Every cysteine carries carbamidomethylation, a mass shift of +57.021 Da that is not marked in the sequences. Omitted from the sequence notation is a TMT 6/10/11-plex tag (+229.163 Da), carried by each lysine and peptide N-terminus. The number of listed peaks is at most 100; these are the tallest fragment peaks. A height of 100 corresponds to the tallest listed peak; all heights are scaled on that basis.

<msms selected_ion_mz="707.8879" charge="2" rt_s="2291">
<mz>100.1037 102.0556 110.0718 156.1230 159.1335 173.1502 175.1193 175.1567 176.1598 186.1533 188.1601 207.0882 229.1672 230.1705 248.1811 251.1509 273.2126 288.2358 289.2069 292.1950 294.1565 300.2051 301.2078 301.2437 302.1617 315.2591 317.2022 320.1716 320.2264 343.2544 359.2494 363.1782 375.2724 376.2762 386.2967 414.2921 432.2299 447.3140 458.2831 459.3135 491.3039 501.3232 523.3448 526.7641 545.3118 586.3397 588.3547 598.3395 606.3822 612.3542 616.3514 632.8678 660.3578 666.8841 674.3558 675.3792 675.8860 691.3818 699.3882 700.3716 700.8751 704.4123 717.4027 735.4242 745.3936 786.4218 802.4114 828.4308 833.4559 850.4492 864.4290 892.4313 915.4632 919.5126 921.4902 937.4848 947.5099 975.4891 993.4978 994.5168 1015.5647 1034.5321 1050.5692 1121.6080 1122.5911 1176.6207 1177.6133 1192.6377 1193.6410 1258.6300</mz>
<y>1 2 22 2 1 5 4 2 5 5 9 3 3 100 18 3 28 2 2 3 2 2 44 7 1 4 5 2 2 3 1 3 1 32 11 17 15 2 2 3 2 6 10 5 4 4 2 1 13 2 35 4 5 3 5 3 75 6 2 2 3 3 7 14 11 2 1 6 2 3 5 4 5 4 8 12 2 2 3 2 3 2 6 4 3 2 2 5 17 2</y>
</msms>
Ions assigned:
102.06	imm. E
230.17	intact tag
273.21	a1
301.21	b1
359.25	y1-NH3
376.28	y1
386.30	a2
414.29	b2
501.32	b3
523.34	y2
588.35	a4
598.34	b4-H2O
606.38	y3-CH4SO
616.35	b4
675.89	precursor-CH4SO^2
717.40	a5
735.42	y4-CH4SO
745.39	b5
828.43	b6-CH4SO
850.45	y5-CH4SO
864.43	a6
892.43	b6
937.48	y6-CH4SO
1050.57	y7-CH4SO
Match: AISDEM[Oxidation]FK
How sure: very high
Chemical formula: C57[13C]8H105N11[15N]2O19S
Calculated monoisotopic mass: 1413.7579 Da
Precursor error: +2.3 ppm
Intensity explained: 63%
Bonds covered: 7 of 7
Protein: Dystonin (Dst, Q91ZU6)
Residues: 1240-1247
Organism: Mus musculus
Stretches of unproven order: none

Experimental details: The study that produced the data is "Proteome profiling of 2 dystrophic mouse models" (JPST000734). Species: Mus musculus. The sample: strain: C57BL/6 background; material: tibialis anterior muscle; health: mixed: healthy and Duchenne muscular dystrophy models; time: 16 weeks of age; multiplexed genotypes: wild type, mdx, mdx52 (3 mice each); fraction: IEF fraction 41. For digestion, trypsin was used. Data were collected with HCD fragmentation on Q Exactive.